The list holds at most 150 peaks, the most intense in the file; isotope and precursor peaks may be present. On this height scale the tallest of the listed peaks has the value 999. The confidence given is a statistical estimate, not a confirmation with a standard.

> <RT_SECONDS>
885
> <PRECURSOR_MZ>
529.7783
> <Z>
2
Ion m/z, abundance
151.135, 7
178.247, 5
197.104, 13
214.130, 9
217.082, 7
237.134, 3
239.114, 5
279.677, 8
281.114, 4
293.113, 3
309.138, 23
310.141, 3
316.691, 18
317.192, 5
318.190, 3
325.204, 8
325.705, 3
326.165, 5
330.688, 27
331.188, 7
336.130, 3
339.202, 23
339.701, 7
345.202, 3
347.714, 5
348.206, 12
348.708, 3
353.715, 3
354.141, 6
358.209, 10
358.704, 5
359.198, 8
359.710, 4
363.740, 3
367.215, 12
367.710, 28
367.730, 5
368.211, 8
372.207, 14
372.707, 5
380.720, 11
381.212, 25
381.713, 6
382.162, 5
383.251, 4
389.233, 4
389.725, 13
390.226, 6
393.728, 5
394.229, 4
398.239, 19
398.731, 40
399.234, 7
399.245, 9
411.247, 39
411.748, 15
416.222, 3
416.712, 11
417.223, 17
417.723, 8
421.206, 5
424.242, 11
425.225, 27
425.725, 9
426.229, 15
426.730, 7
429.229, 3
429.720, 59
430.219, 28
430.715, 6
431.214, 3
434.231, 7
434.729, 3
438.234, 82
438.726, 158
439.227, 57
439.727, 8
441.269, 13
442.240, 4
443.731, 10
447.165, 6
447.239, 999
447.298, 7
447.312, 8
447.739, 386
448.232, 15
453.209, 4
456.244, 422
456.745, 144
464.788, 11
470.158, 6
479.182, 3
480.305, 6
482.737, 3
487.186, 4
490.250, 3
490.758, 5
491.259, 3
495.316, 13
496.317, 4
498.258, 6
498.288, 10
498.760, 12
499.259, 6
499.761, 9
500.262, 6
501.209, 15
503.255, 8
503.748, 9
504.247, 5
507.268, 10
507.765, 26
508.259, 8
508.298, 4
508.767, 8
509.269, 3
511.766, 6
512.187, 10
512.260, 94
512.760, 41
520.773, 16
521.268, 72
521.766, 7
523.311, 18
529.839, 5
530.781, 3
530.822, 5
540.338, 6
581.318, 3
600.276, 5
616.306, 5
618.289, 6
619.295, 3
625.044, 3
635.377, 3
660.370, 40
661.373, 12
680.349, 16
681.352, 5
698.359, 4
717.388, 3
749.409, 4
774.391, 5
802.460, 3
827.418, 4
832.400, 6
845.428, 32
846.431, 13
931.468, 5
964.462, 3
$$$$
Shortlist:
1. GRARVHTDF	99%
Chemical formula: C45H71N17O13
Calculated mass: 1057.5417 Da
Mass error: +0.3 ppm
Matched intensity: 57%
Bonds covered: 7 of 8
Neutral mass: 1057.542 Da
Order not fixed by the main ion series: G1-R2
Identified fragments: 281.114 (y2); 382.162 (y3); 618.289 (y5); 774.391 (y6); 845.428 (y7); 214.130 (b2); 441.269 (b4); 540.338 (b5); 339.202 (b6 2+); 389.725 (b7 2+); 447.239 (b8 2+); 501.209 (y4-H2O); 600.276 (y5-H2O); 827.418 (y7-H2O); 197.104 (b2-NH3); 424.242 (b4-NH3); 523.311 (b5-NH3); 660.370 (b6-NH3); 330.688 (b6-NH3 2+); 380.720 (b7-H2O 2+); 381.212 (b7-NH3 2+); 438.234 (b8-H2O 2+); 438.726 (b8-NH3 2+); 520.773 (p-H2O 2+); 521.268 (p-NH3 2+); 217.082 (int. TD); 237.134 (int. VH); 239.114 (int. HT); 336.130 (int. HTD-H2O); 354.141 (int. HTD); 453.209 (int. VHTD); 331.188 (b6-NH3 2+ iso1); 339.701 (b6 2+ iso1); 381.713 (b7-NH3 2+ iso1); 390.226 (b7 2+ iso1); 439.227 (b8-NH3 2+ iso1); 439.727 (b8-NH3 2+ iso2); 447.739 (b8 2+ iso1); 521.766 (p-NH3 2+ iso1); 619.295 (y5 iso1); 661.373 (b6-NH3 iso1); 846.431 (y7 iso1)

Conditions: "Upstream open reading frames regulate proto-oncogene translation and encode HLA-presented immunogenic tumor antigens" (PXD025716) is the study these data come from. The biological material was derived from Homo sapiens. Conditions of this sample: material: CD34-enriched hematopoietic progenitor cells from mobilized blood; clinical group: benign (no hematological malignancy); extract: HLA class I peptides (W6/32 immunoaffinity); method: nano-LC-MS/MS, Orbitrap Fusion Lumos, CID, positive. Peptides analyzed as is, no protease digest. Fragmentation | CID.